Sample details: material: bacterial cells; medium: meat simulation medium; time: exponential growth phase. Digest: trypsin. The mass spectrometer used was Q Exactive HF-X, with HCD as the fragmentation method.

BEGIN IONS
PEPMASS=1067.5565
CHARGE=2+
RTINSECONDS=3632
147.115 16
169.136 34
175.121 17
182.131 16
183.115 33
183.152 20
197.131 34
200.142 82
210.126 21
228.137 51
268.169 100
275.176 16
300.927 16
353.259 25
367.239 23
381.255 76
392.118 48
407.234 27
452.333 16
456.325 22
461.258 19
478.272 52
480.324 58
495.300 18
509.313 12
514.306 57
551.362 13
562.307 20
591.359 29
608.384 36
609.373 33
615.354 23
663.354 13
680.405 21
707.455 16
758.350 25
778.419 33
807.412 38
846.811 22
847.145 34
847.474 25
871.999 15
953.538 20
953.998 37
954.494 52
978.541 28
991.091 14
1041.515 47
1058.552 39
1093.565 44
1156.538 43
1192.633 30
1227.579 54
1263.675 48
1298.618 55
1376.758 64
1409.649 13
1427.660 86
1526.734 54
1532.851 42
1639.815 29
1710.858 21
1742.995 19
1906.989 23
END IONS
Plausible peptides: {"QVPVALVEAADSFGSTTWQK": "99%"}
Modifications: none
Monoisotopic mass: 2133.0742 Da
Precursor mass error: +11.3 ppm
Cleavages seen: 15 of 19
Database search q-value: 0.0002
Neutral mass: 2133.098 Da
Explained peaks:
147.115 → y1
169.136 → internal-VP-CO
197.131 → internal-VP
200.142 → a2
210.126 → b2-H2O
228.137 → b2
268.169 → internal-PVA
275.176 → y2
367.239 → internal-VPVA
381.255 → internal-PVAL
407.234 → b4-NH3
461.258 → y3
478.272 → b5-NH3
480.324 → internal-PVALV
495.300 → b5
562.307 → y4
591.359 → b6-NH3
608.384 → b6
609.373 → internal-PVALVE
663.354 → y5
707.455 → b7
807.412 → y7
953.998 → y18 2+
954.494 → y18 2+ isotope
1041.515 → y9
1058.552 → prec-H2O 2+
1156.538 → y10
1227.579 → y11
1298.618 → y12
1409.649 → y13-H2O
1427.660 → y13
1526.734 → y14
1639.815 → y15
1710.858 → y16
1906.989 → y18